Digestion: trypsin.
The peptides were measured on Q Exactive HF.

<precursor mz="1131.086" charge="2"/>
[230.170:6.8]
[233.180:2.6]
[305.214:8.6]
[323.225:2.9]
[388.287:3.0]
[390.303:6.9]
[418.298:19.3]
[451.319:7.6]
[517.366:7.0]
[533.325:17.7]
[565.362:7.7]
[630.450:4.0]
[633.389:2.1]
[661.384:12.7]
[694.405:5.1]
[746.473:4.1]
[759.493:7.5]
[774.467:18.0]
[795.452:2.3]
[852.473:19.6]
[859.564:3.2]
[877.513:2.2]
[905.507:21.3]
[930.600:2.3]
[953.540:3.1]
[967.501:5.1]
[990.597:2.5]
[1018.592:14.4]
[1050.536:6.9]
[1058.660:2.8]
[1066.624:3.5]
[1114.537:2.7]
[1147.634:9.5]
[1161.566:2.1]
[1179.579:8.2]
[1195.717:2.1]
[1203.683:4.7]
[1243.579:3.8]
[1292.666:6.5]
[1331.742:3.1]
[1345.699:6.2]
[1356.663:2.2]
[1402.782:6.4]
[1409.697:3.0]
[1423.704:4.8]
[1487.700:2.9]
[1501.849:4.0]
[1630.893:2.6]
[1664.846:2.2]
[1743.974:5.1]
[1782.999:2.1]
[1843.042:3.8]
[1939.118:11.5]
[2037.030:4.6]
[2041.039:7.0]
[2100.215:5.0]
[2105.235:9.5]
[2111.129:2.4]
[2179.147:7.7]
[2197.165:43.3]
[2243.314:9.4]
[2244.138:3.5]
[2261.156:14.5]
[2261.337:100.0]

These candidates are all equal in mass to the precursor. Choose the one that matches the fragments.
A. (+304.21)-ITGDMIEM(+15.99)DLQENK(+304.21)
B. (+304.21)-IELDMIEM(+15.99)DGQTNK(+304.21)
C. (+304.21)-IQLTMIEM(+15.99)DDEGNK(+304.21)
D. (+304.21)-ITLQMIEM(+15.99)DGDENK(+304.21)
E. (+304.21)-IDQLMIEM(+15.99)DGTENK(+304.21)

E, (+304.21)-IDQLMIEM(+15.99)DGTENK(+304.21).

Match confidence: secure, 99%
Assigned peaks: 305.214 tag ion | 390.303 a1 | 418.298 b1 | 451.319 y1 | 533.325 b2 | 565.362 y2 | 633.389 a3 | 661.384 b3 | 694.405 y3 | 746.473 a4 | 774.467 b4 | 795.452 y4 | 852.473 y5 | 877.513 a5 | 905.507 b5 | 967.501 y6 | 990.597 a6 | 1018.592 b6 | 1050.536 y7-CH4SO | 1114.537 y7 | 1147.634 b7 | 1179.579 y8-CH4SO | 1243.579 y8 | 1292.666 y9-CH4SO | 1345.699 b9-CH4SO | 1356.663 y9 | 1409.697 b9 | 1423.704 y10-CH4SO | 1487.700 y10 | 1664.846 y12-CH4SO | 2261.156 precursor